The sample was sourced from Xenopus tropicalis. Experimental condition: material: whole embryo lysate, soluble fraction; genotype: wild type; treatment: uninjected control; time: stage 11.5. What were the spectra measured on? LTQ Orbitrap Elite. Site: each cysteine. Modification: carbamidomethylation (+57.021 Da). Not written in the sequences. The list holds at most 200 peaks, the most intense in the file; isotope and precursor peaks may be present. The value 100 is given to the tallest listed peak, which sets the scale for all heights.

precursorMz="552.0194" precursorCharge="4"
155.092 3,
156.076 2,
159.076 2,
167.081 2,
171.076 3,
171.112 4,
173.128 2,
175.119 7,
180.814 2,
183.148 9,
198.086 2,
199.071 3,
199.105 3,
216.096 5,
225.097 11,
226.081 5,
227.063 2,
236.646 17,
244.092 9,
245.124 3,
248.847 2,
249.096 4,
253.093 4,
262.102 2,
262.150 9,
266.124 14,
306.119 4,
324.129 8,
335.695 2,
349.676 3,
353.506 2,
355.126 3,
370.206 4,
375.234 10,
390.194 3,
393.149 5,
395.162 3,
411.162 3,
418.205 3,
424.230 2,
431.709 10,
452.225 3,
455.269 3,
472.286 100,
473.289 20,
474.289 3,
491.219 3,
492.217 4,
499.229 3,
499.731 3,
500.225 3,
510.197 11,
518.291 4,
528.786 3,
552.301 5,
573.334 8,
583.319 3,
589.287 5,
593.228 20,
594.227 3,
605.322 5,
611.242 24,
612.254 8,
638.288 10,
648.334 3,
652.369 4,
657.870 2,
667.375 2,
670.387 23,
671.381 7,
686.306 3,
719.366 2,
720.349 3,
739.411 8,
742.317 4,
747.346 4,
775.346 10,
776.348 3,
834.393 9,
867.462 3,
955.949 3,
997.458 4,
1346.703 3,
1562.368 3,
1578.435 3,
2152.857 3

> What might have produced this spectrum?
1) ADHSVQHHSLKQS[+79.9663]PTPISR	secure

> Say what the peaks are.
175.119 [y1], 262.150 [y2], 375.234 [y3], 472.286 [y4], 236.646 [y4++], 573.334 [y5], 670.387 [y6], 335.695 [y6++], 324.129 [b3], 411.162 [b4], 638.288 [b6], 775.346 [b7], 500.225 [b9++], 245.124 [y2-NH3], 739.411 [y7-H3PO4], 370.206 [y7-H3PO4++], 867.462 [y8-H3PO4], 306.119 [b3-H2O], 393.149 [b4-H2O], 492.217 [b5-H2O], 491.219 [b9-H2O++], 159.076 [a2], 747.346 [a7], 171.112 [internal-PT-CO], 199.105 [internal-PT], 225.097 [internal-HS], 253.093 [internal-DH], 266.124 [internal-QH], 452.225 [internal-HSVQ], 473.289 [y4 isotope], 474.289 [y4 2nd isotope], 671.381 [y6 isotope], 776.348 [b7 isotope]

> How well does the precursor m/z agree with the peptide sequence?
Since the calculated m/z is 552.0195, the error works out to -0.1 ppm.

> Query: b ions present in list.
b3, b4, b6, b7 and b9.

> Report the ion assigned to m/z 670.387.
For m/z 670.387, the assignment is y6: the last 6 residues (PTPISR), charge 1+.